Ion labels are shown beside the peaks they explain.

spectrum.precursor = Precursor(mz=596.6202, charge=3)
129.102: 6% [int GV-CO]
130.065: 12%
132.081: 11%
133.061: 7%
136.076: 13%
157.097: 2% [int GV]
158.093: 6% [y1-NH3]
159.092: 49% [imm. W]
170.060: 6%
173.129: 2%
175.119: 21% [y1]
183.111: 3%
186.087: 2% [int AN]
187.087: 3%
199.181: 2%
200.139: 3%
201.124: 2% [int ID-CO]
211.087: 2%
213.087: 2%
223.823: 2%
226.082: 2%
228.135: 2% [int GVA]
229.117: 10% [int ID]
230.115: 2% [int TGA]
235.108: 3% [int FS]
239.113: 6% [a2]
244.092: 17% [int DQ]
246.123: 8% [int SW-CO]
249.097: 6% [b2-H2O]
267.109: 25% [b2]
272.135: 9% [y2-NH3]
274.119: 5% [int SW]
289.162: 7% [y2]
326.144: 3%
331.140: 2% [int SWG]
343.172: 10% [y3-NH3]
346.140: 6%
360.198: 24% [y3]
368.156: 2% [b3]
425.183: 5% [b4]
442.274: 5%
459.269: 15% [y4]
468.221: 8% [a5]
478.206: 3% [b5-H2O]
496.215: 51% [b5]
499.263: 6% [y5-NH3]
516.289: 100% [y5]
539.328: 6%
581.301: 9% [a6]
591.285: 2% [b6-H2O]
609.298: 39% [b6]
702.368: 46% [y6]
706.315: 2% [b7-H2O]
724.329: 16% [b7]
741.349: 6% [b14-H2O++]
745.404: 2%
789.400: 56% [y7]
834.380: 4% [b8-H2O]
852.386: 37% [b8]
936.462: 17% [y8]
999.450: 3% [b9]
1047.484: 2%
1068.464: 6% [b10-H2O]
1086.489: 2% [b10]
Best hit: HETGAIDQFSWGVANR 99%
Monoisotopic mass: 1786.8387 Da
Precursor error: +0.0 ppm
Bond coverage: 14 of 15
Source protein: Glutamine synthetase (BJF96_g1685, A0A2J8CCT8)
Position in protein: 299-314
Organism: Verticillium dahliae
Precursor neutral mass: 1786.839 Da
Order not fixed by the main ion series: H1-E2

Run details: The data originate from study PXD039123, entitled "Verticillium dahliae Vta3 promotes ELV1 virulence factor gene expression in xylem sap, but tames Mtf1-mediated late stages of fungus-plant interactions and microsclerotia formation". Taxonomy: Verticillium dahliae JR2. Recorded for this sample: strain: JR2; material: mycelium; medium: potato dextrose medium; time: 5 days growth; extract: GFP-Trap pull-down eluate. Digestion enzyme: trypsin. Acquired on Q Exactive HF. These are deconvoluted peaks, so an ion of higher charge, the precursor included, can appear at its 1+ m/z.